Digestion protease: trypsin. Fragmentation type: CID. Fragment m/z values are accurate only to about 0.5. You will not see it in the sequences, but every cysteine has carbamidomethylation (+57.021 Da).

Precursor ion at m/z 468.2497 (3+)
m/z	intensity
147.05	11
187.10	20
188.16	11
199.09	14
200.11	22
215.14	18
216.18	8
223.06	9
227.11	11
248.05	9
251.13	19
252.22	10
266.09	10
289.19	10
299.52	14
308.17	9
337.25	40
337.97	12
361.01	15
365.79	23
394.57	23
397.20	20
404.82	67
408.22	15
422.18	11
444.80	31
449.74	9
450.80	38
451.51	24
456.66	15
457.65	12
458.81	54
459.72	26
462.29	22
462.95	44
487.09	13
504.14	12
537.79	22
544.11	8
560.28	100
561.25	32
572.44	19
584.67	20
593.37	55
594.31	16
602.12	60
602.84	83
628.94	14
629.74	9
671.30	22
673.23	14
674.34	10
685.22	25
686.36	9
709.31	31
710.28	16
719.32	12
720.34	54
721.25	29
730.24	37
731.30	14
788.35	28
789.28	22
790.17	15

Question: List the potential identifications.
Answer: AKESAQDIYHIK
P(correct): 99%

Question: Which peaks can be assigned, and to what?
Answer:
y1: 147.05
b2: 200.11
b6++: 308.17
y5++: 337.25
b7++: 365.79
y3: 397.20
b8++: 422.18
y11+++: 444.80
y7++: 458.81
b5: 487.09
y9++: 537.79
y4: 560.28
y4 13C: 561.25
b10++: 572.44
y10++: 602.12
b11++: 628.94
y5: 673.23
b7: 730.24
b7 13C: 731.30
y6: 788.35

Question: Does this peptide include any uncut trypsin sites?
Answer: Uncut after K2; total 1.

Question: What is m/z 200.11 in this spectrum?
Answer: You are looking at b2 at m/z 200.11, which corresponds to the first 2 residues (AK), charge 1+.

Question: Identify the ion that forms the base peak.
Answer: What appears at m/z 560.28 is y4, namely the last 4 residues (YHIK), charge 1+.

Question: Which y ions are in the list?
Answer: y1, y3, y4, y5, y6, y7, y9, y10 and y11.